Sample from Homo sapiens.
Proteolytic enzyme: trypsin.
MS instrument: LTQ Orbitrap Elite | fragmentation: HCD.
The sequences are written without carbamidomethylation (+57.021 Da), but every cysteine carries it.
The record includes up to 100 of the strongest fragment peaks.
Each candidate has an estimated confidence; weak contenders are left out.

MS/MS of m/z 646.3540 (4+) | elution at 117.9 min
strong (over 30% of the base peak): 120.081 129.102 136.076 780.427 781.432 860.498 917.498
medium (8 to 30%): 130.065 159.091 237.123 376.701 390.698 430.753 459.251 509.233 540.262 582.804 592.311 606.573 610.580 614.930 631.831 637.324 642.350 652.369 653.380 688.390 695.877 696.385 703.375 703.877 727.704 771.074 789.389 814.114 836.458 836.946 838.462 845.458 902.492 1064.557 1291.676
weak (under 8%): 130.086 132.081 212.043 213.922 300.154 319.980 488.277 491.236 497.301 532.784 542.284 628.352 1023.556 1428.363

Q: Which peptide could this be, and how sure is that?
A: [Acetyl]-TKLEEHLEGIVNIFHQYSVRK
Estimated probability: 90%
Competing matches: none

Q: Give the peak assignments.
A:
652.37,y5
780.43,y6
917.50,y7
459.25,y7^2
1064.56,y8
532.78,y8^2
695.88,y11^2
845.46,y14^2
771.07,y19^3
610.58,y20^4
390.70,b6^2
540.26,b9^2
1291.68,b11
703.38,b12^2
727.70,b18^3
129.10,y1-H2O
130.09,y1-NH3
836.46,y14-H2O^2
836.95,y14-NH3^2
300.15,int. LEG
509.23,int. LEEH
120.08,immonium F
136.08,immonium Y
696.39,y11^2 13C